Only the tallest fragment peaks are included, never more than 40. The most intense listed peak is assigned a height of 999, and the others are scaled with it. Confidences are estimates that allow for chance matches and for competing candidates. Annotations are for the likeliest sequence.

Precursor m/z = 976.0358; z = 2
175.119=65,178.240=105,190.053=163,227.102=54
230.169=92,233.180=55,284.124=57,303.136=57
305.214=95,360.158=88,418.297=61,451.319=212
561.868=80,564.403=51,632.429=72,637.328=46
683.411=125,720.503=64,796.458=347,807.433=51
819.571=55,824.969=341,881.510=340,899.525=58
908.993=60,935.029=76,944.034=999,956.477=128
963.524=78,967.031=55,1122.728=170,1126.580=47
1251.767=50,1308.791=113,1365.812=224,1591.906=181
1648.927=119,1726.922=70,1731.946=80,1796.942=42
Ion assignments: y1 175.12, y3 720.50, y4 819.57, y7 1122.73, y7 2+ 561.87, y8 1251.77, y9 1308.79, y10 1365.81, y10 2+ 683.41, y12 1591.91, y12 2+ 796.46, y13 1648.93, y13 2+ 824.97, y14 2+ 881.51, b1 190.05, b2 303.14, b3 360.16, parent-CH4SO 2+ 944.03, parent-H2O 2+ 967.03, int(PE) 227.10, int(GPE) 284.12, cleaved tag 305.21
Ranking:
  [Acetyl]-M[Oxidation]LGPEGGEGFVVK[TMTpro]LR, probability 99%
Mods: acetylation on the N-terminus, oxidation on M1 and a TMTpro tag on K13
Formula: C81[13C]7H144N20[15N]2O25S
Calculated mass: 1950.0569 Da
Intensity explained: 74%
Bond coverage: 10 of 14
Protein: Heterogeneous nuclear ribonucleoprotein F (HNRNPF, P52597)
Neutral mass: 1950.057 Da

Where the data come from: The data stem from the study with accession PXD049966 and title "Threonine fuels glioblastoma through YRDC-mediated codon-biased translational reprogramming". Sample species: Homo sapiens. Recorded for this sample: strain: GSC456; material: glioblastoma stem cells; health: glioblastoma; fraction: 04. The protease used was trypsin. The measurements used Orbitrap Fusion Lumos as the mass spectrometer and HCD for fragmentation.